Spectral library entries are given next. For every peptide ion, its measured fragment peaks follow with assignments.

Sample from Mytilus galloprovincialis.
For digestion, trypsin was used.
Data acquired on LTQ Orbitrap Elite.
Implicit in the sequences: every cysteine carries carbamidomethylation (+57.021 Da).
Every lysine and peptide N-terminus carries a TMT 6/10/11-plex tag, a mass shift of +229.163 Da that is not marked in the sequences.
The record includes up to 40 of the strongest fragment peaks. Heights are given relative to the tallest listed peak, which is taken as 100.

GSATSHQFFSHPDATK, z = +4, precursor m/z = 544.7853
1) 110.071,25% "Imm-H"
2) 120.081,2% "Imm-F"
3) 136.076,3%
4) 175.119,1%
5) 185.092,2%
6) 197.104,2%
7) 213.086,3%
8) 225.099,2%
9) 230.170,9% "cleaved tag"
10) 248.181,5%
11) 251.247,11%
12) 257.255,14%
13) 259.263,2%
14) 259.274,14%
15) 284.125,1% "internal PDA"
16) 371.707,2%
17) 374.225,1% "b2+"
18) 376.275,8% "y1+"
19) 443.898,3%
20) 443.961,2%
21) 444.232,6%
22) 444.317,100%
23) 445.269,2%
24) 445.820,97%
25) 445.958,8%
26) 477.323,6% "y2+"
27) 502.282,1%
28) 518.315,1%
29) 523.267,2% "b8++"
30) 528.299,2% "b4-H2O+"
31) 548.360,8% "y3+"
32) 596.804,1% "b9++"
33) 605.347,2% "a5+"
34) 615.330,3% "b5-H2O+"
35) 633.340,11% "b5+"
36) 663.388,11% "y4+"
37) 760.439,13% "y5+"
38) 770.394,4% "b6+"
39) 787.425,4%
40) 898.458,10% "b7+"
Confidence: 99%

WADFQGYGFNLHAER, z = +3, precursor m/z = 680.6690
1) 101.071,5% "Imm-Q"
2) 110.071,16% "Imm-H"
3) 120.081,53% "Imm-F"
4) 136.076,38% "Imm-Y"
5) 175.119,12% "y1+"
6) 193.098,4%
7) 209.103,6% "internal HA"
8) 230.170,11% "cleaved tag"
9) 251.248,9%
10) 255.261,7%
11) 257.255,12%
12) 259.275,11%
13) 304.162,4% "y2+"
14) 375.198,14% "y3+"
15) 388.256,4% "a1+"
16) 416.250,5% "b1+"
17) 487.287,12% "b2+"
18) 495.232,8% "y4-NH3+"
19) 512.257,19% "y4+"
20) 530.328,4%
21) 601.311,5%
22) 602.314,100% "b3+"
23) 625.343,7% "y5+"
24) 721.387,9% "a4+"
25) 739.385,21% "y6+"
26) 749.380,25% "b4+"
27) 766.403,5%
28) 849.447,6% "a5+"
29) 877.438,16% "b5+"
30) 886.452,4% "y7+"
31) 906.462,6% "a6+"
32) 917.434,6% "b6-NH3+"
33) 926.443,4% "y8-NH3+"
34) 934.460,28% "b6+"
35) 943.473,35% "y8+"
36) 1106.537,10% "y9+"
37) 1154.545,8% "b8+"
38) 1163.551,32% "y10+"
39) 1274.588,4% "y11-NH3+"
40) 1377.594,4%
Confidence: 99%

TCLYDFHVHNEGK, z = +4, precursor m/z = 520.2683
1) 110.071,95% "Imm-H"
2) 116.016,17%
3) 119.049,6%
4) 120.081,24% "Imm-F"
5) 136.076,83% "Imm-Y"
6) 166.061,6%
7) 209.140,11% "internal HV-CO"
8) 230.170,54% "cleaved tag"
9) 237.134,14% "internal HV"
10) 248.181,6%
11) 251.248,54%
12) 253.254,6%
13) 257.255,66%
14) 259.262,6%
15) 259.274,100%
16) 285.134,12% "internal FH"
17) 331.218,22% "b1+"
18) 348.244,24%
19) 376.276,26% "y1+"
20) 400.162,22% "internal DFH"
21) 400.239,10%
22) 433.298,36% "y2+"
23) 463.254,23% "a2+"
24) 475.347,6%
25) 489.359,6%
26) 491.248,77% "b2+"
27) 499.230,7% "internal DFHV"
28) 544.331,6% "y3-H2O+"
29) 562.341,22% "y3+"
30) 563.303,9%
31) 576.338,25% "a3+"
32) 604.332,31% "b3+"
33) 676.382,38% "y4+"
34) 813.441,44% "y5+"
35) 880.513,14%
36) 881.518,42%
37) 882.422,36% "b5+"
38) 883.529,13%
39) 912.511,8% "y6+"
40) 1029.490,23% "b6+"
Confidence: 99%

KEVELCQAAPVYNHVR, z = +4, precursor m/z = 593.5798
1) 101.070,5% "Imm-Q"
2) 110.071,13% "Imm-H"
3) 133.043,11% "Imm-C(cam)"
4) 136.075,6% "Imm-Y"
5) 169.133,9% "internal PV-CO"
6) 175.118,8% "y1+"
7) 178.064,4%
8) 197.128,5% "internal PV"
9) 230.169,27% "cleaved tag"
10) 252.108,5% "internal NH"
11) 253.241,36%
12) 255.260,40%
13) 257.255,49%
14) 259.273,42%
15) 317.201,6%
16) 376.274,8%
17) 472.789,4% "b4++"
18) 508.260,6% "y4-NH3+"
19) 525.288,9% "y4+"
20) 561.829,5%
21) 609.350,6% "b6++"
22) 611.292,4% "internal PVYNH"
23) 683.327,4%
24) 688.350,33% "y5+"
25) 787.421,18% "y6+"
26) 867.442,11% "y7-NH3+"
27) 884.470,100% "y7+"
28) 944.576,7% "b4+"
29) 955.504,6% "y8+"
30) 1026.552,6% "y9+"
31) 1027.541,4%
32) 1028.624,4%
33) 1031.537,5%
34) 1057.670,5% "b5+"
35) 1217.694,4% "b6+"
36) 1359.141,5%
37) 1423.159,5%
38) 1501.718,5%
39) 1779.888,4%
40) 1917.263,5%
Confidence: 99%

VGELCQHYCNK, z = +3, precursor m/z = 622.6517
1) 101.071,9% "Imm-Q"
2) 110.071,100% "Imm-H"
3) 133.043,20% "Imm-C(cam)"
4) 136.076,16% "Imm-Y"
5) 221.104,8%
6) 229.167,5%
7) 230.170,64% "cleaved tag"
8) 249.100,5%
9) 251.247,87%
10) 253.241,81%
11) 255.249,7%
12) 257.255,89%
13) 259.275,79%
14) 301.245,6% "a1+"
15) 329.240,7% "b1+"
16) 376.276,25% "y1+"
17) 386.260,5% "b2+"
18) 487.309,10% "a3+"
19) 490.318,20% "y2+"
20) 515.302,68% "b3+"
21) 600.391,20% "a4+"
22) 628.386,55% "b4+"
23) 650.350,60% "y3+"
24) 697.410,15%
25) 760.421,32% "a5+"
26) 788.418,57% "b5+"
27) 805.445,20%
28) 813.413,62% "y4+"
29) 888.480,31% "a6+"
30) 916.477,58% "b6+"
31) 918.473,5%
32) 950.471,13% "y5+"
33) 999.635,4%
34) 1021.509,4%
35) 1024.512,5%
36) 1088.613,6%
37) 1494.944,5%
38) 1600.217,4%
39) 1801.624,4%
40) 1826.656,5%
Confidence: 99%